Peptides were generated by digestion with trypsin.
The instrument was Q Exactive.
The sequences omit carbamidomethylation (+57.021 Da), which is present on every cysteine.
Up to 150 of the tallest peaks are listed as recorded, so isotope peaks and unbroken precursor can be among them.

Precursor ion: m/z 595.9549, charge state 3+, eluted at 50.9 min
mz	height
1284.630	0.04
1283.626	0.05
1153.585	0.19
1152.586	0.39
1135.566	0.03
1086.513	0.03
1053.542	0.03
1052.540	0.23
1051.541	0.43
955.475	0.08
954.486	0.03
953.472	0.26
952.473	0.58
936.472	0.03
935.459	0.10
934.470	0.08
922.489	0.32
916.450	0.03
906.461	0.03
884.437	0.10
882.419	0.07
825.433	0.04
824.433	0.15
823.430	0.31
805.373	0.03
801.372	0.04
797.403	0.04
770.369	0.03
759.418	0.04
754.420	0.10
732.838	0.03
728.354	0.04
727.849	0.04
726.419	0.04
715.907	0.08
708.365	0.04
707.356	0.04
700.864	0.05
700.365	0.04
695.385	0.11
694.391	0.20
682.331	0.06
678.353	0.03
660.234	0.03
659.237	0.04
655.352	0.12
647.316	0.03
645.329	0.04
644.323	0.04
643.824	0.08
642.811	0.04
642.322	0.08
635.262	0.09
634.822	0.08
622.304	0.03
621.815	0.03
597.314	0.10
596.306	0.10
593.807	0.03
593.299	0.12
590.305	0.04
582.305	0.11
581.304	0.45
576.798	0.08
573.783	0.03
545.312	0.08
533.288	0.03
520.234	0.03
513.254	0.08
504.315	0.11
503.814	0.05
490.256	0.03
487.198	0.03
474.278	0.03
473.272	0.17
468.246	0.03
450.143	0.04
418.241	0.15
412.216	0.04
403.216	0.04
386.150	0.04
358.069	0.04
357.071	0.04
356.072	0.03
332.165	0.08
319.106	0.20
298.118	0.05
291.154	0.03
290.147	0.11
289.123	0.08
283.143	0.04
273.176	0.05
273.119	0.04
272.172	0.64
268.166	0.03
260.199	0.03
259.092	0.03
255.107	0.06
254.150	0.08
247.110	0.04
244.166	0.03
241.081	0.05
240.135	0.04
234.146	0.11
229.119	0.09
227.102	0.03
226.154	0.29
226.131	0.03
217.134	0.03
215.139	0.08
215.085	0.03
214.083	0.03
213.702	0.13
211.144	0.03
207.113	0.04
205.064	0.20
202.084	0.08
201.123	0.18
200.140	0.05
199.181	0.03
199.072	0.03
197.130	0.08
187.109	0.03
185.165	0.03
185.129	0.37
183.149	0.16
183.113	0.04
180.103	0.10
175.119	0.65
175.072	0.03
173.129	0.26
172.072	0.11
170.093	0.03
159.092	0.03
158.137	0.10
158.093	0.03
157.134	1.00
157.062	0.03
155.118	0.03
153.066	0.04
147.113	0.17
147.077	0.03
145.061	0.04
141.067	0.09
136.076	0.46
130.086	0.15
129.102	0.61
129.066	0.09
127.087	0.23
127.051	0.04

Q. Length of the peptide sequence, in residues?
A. Number of residues: 15.

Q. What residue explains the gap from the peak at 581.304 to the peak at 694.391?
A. The residue matching the gap of 113.087 is leucine or isoleucine (L/I), residue mass 113.084.

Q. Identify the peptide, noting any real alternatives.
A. AIM(ox)GNMTVEEIYKDR
Posterior probability: 99%
Runners-up: none in contention

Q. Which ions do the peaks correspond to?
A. 136.076: Imm-Y | 157.134: a2 | 158.093: y1-NH3 | 158.137: a2 isotope | 172.072: int. GN | 173.129: int. TV-CO | 175.119: y1 | 183.113: int. TV-H2O | 185.129: b2 | 201.123: int. TV | 205.064: int. M(ox)G | 229.119: int. VE | 241.081: int. EE-H2O | 259.092: int. EE | 268.166: b3-CH4SO | 273.119: y2-NH3 | 290.147: y2 | 291.154: y2 isotope | 319.106: int. M(ox)GN | 332.165: b3 | 403.216: y6-H2O++ | 412.216: y6++ | 418.241: y3 | 576.798: y9++ | 581.304: y4 | 582.305: y4 isotope | 642.322: y10++ | 694.391: y5 | 727.849: y12++ | 728.354: y12++ isotope | 801.372: y13++ | 823.430: y6 | 824.433: y6 isotope | 825.433: y6 2nd isotope | 934.470: y7-H2O | 935.459: y7-NH3 | 952.473: y7 | 953.472: y7 isotope | 1051.541: y8 | 1052.540: y8 isotope | 1053.542: y8 2nd isotope | 1135.566: y9-NH3 | 1152.586: y9 | 1153.585: y9 isotope | 1283.626: y10 | 1284.630: y10 isotope

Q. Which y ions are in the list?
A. y1, y2, y3, y4, y5, y6, y7, y8, y9, y10, y12 and y13.